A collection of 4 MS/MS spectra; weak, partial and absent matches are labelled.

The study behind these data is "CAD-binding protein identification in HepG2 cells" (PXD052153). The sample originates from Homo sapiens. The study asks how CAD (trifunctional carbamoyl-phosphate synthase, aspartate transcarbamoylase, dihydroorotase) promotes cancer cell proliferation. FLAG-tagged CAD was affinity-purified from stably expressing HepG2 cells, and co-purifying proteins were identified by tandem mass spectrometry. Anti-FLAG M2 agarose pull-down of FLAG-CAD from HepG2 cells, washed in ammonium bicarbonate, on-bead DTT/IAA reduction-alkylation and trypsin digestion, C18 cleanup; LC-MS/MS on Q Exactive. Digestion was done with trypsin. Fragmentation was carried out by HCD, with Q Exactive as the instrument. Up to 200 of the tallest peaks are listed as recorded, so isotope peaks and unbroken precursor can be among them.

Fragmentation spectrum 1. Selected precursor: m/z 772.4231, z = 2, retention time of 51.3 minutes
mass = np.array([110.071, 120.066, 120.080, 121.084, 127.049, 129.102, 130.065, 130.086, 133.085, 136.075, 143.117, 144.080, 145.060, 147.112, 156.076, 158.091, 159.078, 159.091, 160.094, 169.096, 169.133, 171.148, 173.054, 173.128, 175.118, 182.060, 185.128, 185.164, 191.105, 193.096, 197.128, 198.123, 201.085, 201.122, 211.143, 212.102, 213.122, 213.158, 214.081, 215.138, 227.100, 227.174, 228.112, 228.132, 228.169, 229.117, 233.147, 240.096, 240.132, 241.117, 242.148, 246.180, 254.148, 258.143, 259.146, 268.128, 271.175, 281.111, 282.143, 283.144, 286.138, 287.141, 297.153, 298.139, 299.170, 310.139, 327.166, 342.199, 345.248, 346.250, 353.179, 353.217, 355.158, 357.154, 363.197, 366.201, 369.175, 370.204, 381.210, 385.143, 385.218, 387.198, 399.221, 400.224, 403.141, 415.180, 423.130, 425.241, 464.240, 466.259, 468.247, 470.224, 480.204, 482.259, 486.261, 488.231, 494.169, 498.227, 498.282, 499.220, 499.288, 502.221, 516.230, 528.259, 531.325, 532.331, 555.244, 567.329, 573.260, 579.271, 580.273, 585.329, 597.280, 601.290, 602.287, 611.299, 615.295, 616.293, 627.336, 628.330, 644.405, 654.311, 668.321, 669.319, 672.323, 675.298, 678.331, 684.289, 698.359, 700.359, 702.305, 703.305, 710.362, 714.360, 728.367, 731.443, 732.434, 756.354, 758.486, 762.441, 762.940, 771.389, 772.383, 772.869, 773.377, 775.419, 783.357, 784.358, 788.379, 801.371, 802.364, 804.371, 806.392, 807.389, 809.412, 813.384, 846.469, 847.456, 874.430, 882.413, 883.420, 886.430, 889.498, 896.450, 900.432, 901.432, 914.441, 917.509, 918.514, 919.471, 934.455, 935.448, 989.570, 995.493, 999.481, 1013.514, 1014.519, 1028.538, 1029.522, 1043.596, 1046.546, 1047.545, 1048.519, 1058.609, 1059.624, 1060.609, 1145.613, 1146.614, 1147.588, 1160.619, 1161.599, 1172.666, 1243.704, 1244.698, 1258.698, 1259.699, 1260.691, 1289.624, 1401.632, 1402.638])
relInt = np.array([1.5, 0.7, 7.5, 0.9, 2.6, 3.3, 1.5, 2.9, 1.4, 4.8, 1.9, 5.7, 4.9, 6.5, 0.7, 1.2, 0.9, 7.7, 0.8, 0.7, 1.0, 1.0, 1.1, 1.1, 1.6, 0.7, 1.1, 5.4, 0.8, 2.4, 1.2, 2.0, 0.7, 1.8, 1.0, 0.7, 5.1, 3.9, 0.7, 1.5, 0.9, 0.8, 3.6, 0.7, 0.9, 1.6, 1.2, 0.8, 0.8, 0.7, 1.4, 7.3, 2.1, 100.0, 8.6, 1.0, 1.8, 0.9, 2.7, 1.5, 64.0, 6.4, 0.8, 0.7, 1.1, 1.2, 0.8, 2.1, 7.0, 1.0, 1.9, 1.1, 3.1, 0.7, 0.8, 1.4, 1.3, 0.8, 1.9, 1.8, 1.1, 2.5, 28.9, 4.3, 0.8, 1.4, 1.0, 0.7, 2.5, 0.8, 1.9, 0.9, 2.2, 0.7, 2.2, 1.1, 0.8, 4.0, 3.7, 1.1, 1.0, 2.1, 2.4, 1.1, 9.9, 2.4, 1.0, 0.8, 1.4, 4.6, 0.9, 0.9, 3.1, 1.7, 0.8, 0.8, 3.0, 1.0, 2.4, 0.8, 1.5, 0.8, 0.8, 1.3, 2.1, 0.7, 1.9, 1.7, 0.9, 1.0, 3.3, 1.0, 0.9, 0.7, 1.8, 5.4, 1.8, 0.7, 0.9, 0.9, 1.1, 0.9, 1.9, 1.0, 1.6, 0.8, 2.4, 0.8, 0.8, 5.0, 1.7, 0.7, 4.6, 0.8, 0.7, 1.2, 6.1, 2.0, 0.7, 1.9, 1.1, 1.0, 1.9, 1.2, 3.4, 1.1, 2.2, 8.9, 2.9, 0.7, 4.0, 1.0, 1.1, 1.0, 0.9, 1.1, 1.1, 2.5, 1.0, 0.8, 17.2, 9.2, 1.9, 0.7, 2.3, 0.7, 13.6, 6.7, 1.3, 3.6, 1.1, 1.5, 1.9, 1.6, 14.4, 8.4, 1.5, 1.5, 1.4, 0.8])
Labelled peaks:
147.112 → y1+
246.180 → y2+
345.248 → y3+
531.325 → y4+
644.405 → y5+
731.443 → y6+
846.469 → y7+
917.509 → y8+
1046.546 → y9+
1145.613 → y10+
1258.698 → y11+
173.054 → b1+
286.138 → b2+
399.221 → b3+
627.336 → b5+
900.432 → b8+
1013.514 → b9+
129.102 → y1-H2O+
130.086 → y1-NH3+
228.169 → y2-H2O+
1028.538 → y9-H2O+
1029.522 → y9-NH3+
268.128 → b2-H2O+
381.210 → b3-H2O+
882.413 → b8-H2O+
995.493 → b9-H2O+
145.060 → a1+
258.143 → a2+
173.128 → internal-SL-CO
185.164 → internal-LV-CO
201.085 → internal-EA
201.122 → internal-SL
213.158 → internal-LV
227.174 → internal-IL
229.117 → internal-VE
342.199 → internal-LVE
385.218 → internal-WVV
387.198 → internal-SLW
403.141 → internal-EADS
415.180 → internal-VEAD
159.091 → immonium W
160.094 → immonium W iso1
259.146 → a2+ iso1
287.141 → b2+ iso1
346.250 → y3+ iso1
400.224 → b3+ iso1
532.331 → y4+ iso1
883.420 → b8-H2O+ iso1
901.432 → b8+ iso1
918.514 → y8+ iso1
1014.519 → b9+ iso1
1047.545 → y9+ iso1
1146.614 → y10+ iso1
1259.699 → y11+ iso1
What it could be:
1. (+57.02)-DILVEADSLWVVK	75%
2. D(+57.02)ILVEADSLWVVK	10%
These differ only in where the modification sits.

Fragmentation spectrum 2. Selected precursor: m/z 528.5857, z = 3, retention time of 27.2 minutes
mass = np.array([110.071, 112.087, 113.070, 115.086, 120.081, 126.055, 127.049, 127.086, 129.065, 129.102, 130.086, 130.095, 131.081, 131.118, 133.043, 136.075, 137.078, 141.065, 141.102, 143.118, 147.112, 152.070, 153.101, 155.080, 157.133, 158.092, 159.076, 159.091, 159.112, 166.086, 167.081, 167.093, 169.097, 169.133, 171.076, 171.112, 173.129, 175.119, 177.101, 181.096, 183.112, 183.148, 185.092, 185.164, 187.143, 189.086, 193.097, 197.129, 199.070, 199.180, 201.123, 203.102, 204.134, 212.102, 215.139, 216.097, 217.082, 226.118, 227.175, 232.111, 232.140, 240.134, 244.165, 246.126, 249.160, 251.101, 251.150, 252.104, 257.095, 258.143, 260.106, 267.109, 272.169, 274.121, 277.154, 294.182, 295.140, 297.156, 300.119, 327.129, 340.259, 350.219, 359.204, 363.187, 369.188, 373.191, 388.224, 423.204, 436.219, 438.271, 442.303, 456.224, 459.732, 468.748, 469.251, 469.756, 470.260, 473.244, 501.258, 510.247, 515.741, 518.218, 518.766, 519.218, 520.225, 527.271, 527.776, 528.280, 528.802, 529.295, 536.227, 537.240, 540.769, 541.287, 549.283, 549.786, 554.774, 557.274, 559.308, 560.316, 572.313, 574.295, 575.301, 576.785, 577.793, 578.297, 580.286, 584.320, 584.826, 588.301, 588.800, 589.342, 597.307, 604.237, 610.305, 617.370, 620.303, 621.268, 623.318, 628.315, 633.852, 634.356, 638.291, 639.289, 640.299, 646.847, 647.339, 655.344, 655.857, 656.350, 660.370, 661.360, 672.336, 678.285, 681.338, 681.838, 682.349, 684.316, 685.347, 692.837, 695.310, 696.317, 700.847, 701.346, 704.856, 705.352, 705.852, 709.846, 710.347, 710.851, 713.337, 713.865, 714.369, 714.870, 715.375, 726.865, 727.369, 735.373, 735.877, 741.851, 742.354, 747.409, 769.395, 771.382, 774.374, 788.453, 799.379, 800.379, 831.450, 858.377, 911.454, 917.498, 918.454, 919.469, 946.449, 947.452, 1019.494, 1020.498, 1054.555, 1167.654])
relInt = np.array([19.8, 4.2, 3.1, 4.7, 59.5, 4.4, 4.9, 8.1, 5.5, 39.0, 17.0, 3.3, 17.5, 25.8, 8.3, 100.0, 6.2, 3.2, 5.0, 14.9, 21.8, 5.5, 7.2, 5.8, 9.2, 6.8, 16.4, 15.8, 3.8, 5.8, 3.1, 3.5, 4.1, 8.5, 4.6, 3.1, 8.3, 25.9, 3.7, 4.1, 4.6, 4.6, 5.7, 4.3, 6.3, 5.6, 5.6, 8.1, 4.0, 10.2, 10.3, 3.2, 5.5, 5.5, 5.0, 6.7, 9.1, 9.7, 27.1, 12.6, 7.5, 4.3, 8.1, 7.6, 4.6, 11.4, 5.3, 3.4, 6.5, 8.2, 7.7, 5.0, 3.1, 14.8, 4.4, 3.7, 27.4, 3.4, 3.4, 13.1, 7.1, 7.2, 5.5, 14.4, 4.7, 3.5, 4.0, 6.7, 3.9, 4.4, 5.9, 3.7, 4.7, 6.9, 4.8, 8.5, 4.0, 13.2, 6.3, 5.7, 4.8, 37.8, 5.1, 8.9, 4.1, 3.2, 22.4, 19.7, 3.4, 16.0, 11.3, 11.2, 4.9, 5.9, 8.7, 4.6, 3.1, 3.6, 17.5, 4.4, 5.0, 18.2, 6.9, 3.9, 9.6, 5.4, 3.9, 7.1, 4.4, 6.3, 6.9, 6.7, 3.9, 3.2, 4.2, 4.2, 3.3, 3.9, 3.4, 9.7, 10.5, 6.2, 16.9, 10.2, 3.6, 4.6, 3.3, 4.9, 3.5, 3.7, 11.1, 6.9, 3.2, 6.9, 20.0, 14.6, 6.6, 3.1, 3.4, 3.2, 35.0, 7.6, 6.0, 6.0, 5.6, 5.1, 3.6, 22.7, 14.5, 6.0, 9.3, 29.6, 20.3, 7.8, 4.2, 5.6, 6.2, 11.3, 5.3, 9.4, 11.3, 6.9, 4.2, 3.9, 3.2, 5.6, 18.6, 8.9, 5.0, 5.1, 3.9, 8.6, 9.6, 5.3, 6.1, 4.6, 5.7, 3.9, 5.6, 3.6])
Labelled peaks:
175.119 → y1+
423.204 → y3+
212.102 → y3++
537.240 → y4+
638.291 → y5+
620.303 → y11++
713.337 → y12++
741.851 → y13++
159.076 → b2+
501.258 → b4+
742.354 → b7+
799.379 → b8+
946.449 → b9+
158.092 → y1-NH3+
359.204 → y3-CH4SO+
203.102 → y3-H2O++
473.244 → y4-CH4SO+
574.295 → y5-CH4SO+
621.268 → y5-NH3+
1019.494 → y10-CH4SO+
588.301 → y11-CH4SO++
681.338 → y12-CH4SO++
709.846 → y13-CH4SO++
141.065 → b2-H2O+
580.286 → b5-H2O+
515.741 → b10-NH3++
131.081 → a2+
714.369 → a7+
771.382 → a8+
918.454 → a9+
112.087 → immonium R-NH3
120.081 → immonium F
159.091 → immonium W
575.301 → y5-CH4SO+ iso1
588.800 → y11-CH4SO++ iso1
639.289 → y5+ iso1
681.838 → y12-CH4SO++ iso1
710.347 → y13-CH4SO++ iso1
710.851 → y13-CH4SO++ iso2
715.375 → a7+ iso1
800.379 → b8+ iso1
947.452 → b9+ iso1
1020.498 → y10-CH4SO+ iso1
What it could be:
1. TGWRPGSGFTNTM(+15.99)R	99%

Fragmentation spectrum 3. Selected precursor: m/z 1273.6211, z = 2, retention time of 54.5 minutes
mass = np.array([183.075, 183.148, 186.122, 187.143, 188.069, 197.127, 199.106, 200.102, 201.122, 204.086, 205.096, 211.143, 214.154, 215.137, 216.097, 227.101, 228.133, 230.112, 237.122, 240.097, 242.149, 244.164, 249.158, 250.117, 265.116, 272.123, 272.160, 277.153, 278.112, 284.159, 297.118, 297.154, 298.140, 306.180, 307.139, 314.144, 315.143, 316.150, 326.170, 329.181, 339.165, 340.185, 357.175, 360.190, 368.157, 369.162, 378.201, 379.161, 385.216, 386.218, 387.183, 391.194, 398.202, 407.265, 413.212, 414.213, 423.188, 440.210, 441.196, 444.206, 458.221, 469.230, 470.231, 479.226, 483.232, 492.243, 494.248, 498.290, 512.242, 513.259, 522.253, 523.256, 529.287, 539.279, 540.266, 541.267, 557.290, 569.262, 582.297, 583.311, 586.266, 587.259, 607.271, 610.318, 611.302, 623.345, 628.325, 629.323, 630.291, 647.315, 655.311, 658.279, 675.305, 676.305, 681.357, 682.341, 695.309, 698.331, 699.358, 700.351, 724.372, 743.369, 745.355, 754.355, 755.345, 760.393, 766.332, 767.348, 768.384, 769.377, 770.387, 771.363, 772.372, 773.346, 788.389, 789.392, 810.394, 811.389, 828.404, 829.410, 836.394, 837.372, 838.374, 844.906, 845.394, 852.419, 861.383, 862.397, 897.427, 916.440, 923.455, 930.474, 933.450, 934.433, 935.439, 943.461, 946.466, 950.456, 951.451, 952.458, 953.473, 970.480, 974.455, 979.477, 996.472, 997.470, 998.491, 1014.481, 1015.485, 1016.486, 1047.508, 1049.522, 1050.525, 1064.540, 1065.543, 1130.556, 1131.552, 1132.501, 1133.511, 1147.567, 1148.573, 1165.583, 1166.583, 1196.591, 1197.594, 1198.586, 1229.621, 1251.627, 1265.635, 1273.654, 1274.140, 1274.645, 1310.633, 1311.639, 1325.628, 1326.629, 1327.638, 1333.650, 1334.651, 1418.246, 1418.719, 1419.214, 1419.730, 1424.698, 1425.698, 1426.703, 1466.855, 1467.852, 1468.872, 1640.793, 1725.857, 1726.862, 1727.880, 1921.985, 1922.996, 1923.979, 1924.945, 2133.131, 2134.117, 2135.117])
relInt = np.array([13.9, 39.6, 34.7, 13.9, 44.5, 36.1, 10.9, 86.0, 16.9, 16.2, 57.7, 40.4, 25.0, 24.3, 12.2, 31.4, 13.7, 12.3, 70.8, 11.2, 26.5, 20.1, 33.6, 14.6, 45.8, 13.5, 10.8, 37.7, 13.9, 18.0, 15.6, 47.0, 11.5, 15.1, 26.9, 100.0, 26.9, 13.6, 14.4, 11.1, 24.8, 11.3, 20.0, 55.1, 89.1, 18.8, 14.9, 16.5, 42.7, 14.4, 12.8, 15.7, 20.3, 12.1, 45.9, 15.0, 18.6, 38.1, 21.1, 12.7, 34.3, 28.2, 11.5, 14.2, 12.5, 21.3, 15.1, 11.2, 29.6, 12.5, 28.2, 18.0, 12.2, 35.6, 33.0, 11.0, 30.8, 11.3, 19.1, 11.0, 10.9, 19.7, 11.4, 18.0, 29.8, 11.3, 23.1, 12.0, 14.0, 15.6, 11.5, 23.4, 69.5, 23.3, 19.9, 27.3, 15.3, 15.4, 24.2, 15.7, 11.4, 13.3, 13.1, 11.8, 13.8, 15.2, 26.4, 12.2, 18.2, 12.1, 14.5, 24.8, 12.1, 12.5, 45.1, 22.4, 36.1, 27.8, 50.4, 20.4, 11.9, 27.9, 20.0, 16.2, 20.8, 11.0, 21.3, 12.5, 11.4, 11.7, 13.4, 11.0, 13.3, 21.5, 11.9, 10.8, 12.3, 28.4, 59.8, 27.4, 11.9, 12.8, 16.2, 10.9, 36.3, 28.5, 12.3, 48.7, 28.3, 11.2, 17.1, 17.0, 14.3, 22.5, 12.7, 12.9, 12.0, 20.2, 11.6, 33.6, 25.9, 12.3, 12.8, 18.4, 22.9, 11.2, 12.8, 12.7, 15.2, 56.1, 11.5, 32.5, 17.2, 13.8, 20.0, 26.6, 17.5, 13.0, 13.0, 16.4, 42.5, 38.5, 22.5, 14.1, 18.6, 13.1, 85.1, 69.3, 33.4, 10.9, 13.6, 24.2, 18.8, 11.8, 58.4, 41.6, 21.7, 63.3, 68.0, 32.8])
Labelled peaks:
205.096 → y1+
368.157 → y2+
745.355 → y5+
242.149 → b2+
357.175 → b3+
458.221 → b4+
557.290 → b5+
628.325 → b6+
699.358 → b7+
828.404 → b8+
1014.481 → b9+
1310.633 → b12+
339.165 → b3-H2O+
440.210 → b4-H2O+
441.196 → b4-NH3+
539.279 → b5-H2O+
540.266 → b5-NH3+
610.318 → b6-H2O+
611.302 → b6-NH3+
681.357 → b7-H2O+
682.341 → b7-NH3+
810.394 → b8-H2O+
996.472 → b9-H2O+
214.154 → a2+
329.181 → a3+
272.123 → internal-AAE
272.160 → internal-TVA
297.154 → internal-PAQ
298.140 → internal-DTV-H2O
316.150 → internal-DTV
360.190 → internal-YLT-H2O
378.201 → internal-YLT
379.161 → internal-TNY
387.183 → internal-DTVA
391.194 → internal-NYL
398.202 → internal-PAQT
483.232 → internal-WPAQ
492.243 → internal-TNYL
512.242 → internal-PAQTN
541.267 → internal-YLTY
675.305 → internal-PAQTNY
369.162 → y2+ iso1
629.323 → b6+ iso1
676.305 → internal-PAQTNY iso1
829.410 → b8+ iso1
997.470 → b9-H2O+ iso1
1015.485 → b9+ iso1
1016.486 → b9+ iso2
1311.639 → b12+ iso1
What it could be:
1. QIDTVAAEWPAQTNYLYLTYW	99%

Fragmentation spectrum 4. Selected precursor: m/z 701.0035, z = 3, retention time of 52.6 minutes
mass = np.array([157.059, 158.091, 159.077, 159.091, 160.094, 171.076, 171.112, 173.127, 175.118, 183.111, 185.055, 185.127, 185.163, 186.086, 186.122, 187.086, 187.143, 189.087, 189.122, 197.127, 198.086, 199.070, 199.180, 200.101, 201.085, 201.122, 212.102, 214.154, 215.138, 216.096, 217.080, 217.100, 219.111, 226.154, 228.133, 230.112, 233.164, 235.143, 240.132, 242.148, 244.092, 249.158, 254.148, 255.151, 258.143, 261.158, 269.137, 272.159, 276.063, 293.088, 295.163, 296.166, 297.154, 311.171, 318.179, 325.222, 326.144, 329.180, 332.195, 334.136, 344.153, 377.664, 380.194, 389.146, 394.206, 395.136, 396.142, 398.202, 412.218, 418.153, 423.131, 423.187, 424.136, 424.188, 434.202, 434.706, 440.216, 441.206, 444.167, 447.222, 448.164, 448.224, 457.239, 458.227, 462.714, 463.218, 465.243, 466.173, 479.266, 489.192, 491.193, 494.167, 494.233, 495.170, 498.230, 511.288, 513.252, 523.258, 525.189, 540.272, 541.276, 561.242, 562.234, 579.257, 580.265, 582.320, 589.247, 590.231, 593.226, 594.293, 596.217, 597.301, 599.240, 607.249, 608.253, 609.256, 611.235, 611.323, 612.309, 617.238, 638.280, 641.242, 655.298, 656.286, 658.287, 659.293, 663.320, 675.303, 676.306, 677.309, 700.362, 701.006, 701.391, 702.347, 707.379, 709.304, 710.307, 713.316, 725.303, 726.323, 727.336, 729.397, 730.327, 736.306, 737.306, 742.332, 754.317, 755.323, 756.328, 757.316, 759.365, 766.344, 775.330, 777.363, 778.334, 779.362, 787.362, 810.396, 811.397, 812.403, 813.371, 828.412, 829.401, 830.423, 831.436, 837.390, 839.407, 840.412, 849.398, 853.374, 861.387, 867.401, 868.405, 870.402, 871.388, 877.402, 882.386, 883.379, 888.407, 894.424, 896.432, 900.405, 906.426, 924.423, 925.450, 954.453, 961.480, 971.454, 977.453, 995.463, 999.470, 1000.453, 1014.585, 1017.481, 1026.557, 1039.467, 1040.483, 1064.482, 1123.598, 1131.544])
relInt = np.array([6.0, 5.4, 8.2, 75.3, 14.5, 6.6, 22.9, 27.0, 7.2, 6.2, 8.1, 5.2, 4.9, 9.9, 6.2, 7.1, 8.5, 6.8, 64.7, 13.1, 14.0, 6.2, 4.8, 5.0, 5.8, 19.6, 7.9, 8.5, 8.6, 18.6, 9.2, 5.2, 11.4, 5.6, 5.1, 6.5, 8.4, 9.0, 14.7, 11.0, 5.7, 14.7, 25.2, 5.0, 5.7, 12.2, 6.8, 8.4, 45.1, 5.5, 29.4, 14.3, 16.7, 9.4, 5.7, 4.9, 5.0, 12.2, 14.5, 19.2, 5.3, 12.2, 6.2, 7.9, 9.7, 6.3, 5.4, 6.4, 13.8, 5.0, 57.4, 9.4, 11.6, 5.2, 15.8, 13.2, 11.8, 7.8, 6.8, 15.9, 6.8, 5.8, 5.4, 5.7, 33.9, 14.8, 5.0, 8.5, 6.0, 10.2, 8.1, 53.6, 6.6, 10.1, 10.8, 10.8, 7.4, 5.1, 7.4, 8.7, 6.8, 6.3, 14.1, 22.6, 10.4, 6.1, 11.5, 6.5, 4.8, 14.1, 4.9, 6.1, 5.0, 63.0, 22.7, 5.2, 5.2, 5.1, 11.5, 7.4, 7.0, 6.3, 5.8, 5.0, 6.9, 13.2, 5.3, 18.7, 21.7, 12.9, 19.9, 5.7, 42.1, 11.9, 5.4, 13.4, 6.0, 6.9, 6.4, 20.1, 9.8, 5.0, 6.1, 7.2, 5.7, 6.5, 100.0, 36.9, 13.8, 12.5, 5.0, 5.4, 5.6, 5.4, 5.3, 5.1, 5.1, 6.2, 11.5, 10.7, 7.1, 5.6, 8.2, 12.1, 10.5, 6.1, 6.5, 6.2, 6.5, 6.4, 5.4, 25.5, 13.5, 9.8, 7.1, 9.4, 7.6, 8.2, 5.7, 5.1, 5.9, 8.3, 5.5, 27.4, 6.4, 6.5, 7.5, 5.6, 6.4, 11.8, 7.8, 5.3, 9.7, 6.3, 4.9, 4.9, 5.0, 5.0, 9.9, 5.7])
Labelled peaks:
189.122 → y2+
276.063 → b2+
423.131 → b3+
494.167 → b4+
607.249 → b5+
754.317 → b6+
867.401 → b7+
924.423 → b8+
995.463 → b9+
171.112 → y2-H2O+
272.159 → y3-H2O+
329.180 → y4-H2O+
736.306 → b6-H2O+
849.398 → b7-H2O+
977.453 → b9-H2O+
1064.482 → b10-H2O+
395.136 → a3+
466.173 → a4+
579.257 → a5+
726.323 → a6+
839.407 → a7+
896.432 → a8+
198.086 → internal-GAS-H2O
212.102 → internal-AGT-H2O
216.096 → internal-GAS
230.112 → internal-AGT
240.132 → internal-GTV-H2O
242.148 → internal-LGA
258.143 → internal-GTV
318.179 → internal-FLG
332.195 → internal-FAL
334.136 → internal-DFA
344.153 → internal-NAGT
418.153 → internal-SSEN
447.222 → internal-DFAL
217.100 → internal-GAS iso1
424.136 → b3+ iso1
448.224 → internal-DFAL iso1
495.170 → b4+ iso1
580.265 → a5+ iso1
608.253 → b5+ iso1
609.256 → b5+ iso2
737.306 → b6-H2O+ iso1
755.323 → b6+ iso1
756.328 → b6+ iso2
840.412 → a7+ iso1
868.405 → b7+ iso1
What it could be:
1. C(+57.02)DFALFLGASSENAGTLGTVA	90%